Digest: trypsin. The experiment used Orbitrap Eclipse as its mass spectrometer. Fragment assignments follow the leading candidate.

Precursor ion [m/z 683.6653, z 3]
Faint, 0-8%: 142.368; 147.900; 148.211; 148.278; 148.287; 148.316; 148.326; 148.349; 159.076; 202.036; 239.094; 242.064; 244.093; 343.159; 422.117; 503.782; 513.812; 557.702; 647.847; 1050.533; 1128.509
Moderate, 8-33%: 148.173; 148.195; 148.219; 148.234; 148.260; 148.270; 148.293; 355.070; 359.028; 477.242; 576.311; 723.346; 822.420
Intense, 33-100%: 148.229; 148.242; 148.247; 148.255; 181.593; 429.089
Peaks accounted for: 159.076 [a2], 244.093 [b3], 343.159 [b4], 477.242 [y5], 576.311 [y6], 723.346 [y7], 822.420 [y8], 1050.533 [y10], 1128.509 [b11]
Peptide candidates: {"DAGVEADEVLEVVM(ox)VGGSTR": "probable, 90%"}
Modifications: oxidation on M14; Formula: C84H141N23O34S; Theoretical neutral mass: 2047.9732 Da; Mass error: +0.4 ppm; Explained intensity: 13%; Order taken from the database: D1-G3, E5-L10, G16-R20